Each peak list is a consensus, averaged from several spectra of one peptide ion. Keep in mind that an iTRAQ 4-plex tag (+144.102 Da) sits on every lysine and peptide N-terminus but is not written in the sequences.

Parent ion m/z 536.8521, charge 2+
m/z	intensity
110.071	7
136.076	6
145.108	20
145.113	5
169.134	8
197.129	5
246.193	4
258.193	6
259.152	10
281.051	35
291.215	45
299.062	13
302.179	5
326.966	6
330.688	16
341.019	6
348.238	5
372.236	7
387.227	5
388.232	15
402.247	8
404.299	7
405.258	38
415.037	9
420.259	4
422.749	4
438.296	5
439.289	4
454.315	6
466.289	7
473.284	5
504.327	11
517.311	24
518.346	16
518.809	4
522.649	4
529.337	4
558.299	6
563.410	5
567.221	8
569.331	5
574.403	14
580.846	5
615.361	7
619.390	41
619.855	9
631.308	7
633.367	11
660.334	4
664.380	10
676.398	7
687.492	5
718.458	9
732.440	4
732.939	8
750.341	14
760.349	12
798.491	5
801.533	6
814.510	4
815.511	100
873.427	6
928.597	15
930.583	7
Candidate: LPVTINK [high, 99%]
Modified residues: only the fixed ones; Monoisotopic mass: 1071.6896 Da; Matched intensity: 42%; Cleavages seen: 6 of 6; Order not shown by the fragments: none
Identified fragments:
145.108  tag ion
258.193  b_1
291.215  y_1
388.232  y_2-NH3
405.258  y_2
454.315  b_3
518.346  y_3
619.390  y_4
718.458  y_5
798.491  y_6-NH3
815.511  y_6

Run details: Taxon: Plasmodium falciparum. Fragment ions were generated by HCD.